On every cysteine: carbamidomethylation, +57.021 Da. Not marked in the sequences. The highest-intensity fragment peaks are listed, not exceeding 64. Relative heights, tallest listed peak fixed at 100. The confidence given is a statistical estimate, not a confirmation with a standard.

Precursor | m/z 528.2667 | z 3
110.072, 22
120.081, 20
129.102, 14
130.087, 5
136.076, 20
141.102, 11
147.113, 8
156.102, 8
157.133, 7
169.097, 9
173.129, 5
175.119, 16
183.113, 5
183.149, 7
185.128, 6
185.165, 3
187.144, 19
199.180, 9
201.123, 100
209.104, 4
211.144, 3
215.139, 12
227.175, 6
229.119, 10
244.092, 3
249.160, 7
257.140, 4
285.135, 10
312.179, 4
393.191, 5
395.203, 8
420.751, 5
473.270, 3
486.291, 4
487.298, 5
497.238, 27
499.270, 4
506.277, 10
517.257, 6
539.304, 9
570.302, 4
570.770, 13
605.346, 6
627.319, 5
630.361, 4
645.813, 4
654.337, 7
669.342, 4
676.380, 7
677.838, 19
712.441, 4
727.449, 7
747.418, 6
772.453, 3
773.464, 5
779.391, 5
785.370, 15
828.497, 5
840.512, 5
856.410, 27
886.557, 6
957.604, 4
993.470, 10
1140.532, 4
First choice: DITLFHAMDNLHR 99%
PTMs: none; Order not shown by the fragments: D1-I2, N10-L11
Fragment assignments:
110.072, 22 <immonium H>
120.081, 20 <immonium F>
129.102, 14 <?>
130.087, 5 <?>
136.076, 20 <?>
141.102, 11 <?>
147.113, 8 <?>
156.102, 8 <?>
157.133, 7 <?>
169.097, 9 <?>
173.129, 5 <?>
175.119, 16 <y1>
183.113, 5 <?>
183.149, 7 <?>
185.128, 6 <?>
185.165, 3 <?>
187.144, 19 <internal-IT-CO>
199.180, 9 <?>
201.123, 100 <a2>
209.104, 4 <internal-HA>
211.144, 3 <?>
215.139, 12 <internal-IT>
227.175, 6 <?>
229.119, 10 <b2>
244.092, 3 <?>
249.160, 7 <?>
257.140, 4 <internal-FH-CO>
285.135, 10 <internal-FH>
312.179, 4 <y2>
393.191, 5 <y6++>
395.203, 8 <?>
420.751, 5 <?>
473.270, 3 <?>
486.291, 4 <?>
487.298, 5 <?>
497.238, 27 <y8++>
499.270, 4 <internal-TLFH>
506.277, 10 <?>
517.257, 6 <?>
539.304, 9 <y4>
570.302, 4 <?>
570.770, 13 <y9++>
605.346, 6 <?>
627.319, 5 <y10++>
630.361, 4 <?>
645.813, 4 <?>
654.337, 7 <y5>
669.342, 4 <?>
676.380, 7 <?>
677.838, 19 <y11++>
712.441, 4 <?>
727.449, 7 <?>
747.418, 6 <?>
772.453, 3 <?>
773.464, 5 <?>
779.391, 5 <?>
785.370, 15 <y6>
828.497, 5 <?>
840.512, 5 <?>
856.410, 27 <y7>
886.557, 6 <?>
957.604, 4 <?>
993.470, 10 <y8>
1140.532, 4 <y9>

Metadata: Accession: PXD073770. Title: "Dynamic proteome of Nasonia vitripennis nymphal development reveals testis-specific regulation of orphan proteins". Organism: Nasonia vitripennis. Proteins were digested with trypsin. Note that the instrument was Q Exactive HF.